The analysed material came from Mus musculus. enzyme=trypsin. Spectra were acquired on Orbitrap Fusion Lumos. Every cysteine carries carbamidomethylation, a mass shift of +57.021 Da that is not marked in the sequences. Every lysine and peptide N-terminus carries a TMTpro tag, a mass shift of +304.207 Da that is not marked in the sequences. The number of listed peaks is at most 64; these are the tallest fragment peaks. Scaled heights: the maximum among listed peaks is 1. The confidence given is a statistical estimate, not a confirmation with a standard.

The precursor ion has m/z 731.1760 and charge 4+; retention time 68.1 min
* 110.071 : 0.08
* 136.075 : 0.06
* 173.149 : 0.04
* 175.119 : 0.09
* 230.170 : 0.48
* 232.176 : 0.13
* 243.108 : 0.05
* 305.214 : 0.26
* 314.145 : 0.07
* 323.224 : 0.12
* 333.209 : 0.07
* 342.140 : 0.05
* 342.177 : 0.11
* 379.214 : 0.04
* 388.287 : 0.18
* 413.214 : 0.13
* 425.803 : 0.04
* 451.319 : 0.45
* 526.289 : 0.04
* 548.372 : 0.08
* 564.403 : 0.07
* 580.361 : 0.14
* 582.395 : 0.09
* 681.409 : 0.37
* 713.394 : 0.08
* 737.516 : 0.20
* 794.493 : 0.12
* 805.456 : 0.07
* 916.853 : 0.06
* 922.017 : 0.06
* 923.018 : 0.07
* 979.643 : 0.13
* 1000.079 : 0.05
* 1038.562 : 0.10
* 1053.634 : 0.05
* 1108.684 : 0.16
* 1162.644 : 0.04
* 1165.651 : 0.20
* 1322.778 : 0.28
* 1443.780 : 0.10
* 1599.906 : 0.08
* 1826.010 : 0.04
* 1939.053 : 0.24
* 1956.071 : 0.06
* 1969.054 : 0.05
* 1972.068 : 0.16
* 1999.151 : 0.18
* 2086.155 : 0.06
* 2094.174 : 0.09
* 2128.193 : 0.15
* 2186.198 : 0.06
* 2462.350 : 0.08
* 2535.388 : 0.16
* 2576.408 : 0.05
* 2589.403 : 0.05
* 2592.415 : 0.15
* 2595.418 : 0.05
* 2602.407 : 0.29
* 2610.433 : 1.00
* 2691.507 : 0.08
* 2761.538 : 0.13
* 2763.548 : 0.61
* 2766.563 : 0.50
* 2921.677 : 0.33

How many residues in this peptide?
Its length is 14 residues.

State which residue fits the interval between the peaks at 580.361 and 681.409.
The step is 101.048; threonine (T) has residue mass 101.048 and matches it.

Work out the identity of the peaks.
y1 +K at 451.319, y2 +E at 580.361, y3 +T at 681.409, y4 +I at 794.493, y6 +DE at 1038.562, y8 +KE at 1599.906, b1 +K at 737.516, b2^2 +I at 425.803, b3 +E at 979.643, b4 +E at 1108.684, b6 +VD at 1322.778, b9 +KED at 1999.151, b9^2 at 1000.079, b10 +E at 2128.193, precursor at 2921.677, cleaved tag at 305.214

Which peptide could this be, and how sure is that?
KIEEVDKEDEITEK
Estimated confidence: 99%
Other candidates: n/a

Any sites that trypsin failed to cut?
2, namely after K1 and K7.

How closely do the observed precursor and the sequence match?
The theoretical m/z is 731.1761, which gives an error of -0.1 ppm.

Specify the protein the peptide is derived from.
Nucleolar protein 58 (Nop58, Q6DFW4), residues 444 to 457.